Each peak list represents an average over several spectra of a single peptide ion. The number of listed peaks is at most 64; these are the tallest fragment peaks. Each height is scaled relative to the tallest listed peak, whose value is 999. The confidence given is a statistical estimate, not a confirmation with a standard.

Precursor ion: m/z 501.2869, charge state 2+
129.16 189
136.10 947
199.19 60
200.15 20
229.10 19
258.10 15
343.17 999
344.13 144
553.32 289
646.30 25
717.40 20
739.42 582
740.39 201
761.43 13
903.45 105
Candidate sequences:
1. VYGEPIPVK (99%)
Modified residues: none | Theoretical neutral mass: 1000.5593 Da | Explained intensity: 89%
Identified fragments: y_3 343.17 | immonium Y 136.10 | y_7 739.42 | y_5 553.32 | y_7 iso1 740.39 | y_1-H2O 129.16 | y_2-NH3 229.10

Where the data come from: Taxon: Zea mays. Frag. method: HCD. The fragment scans are low resolution (about ±0.5 m/z).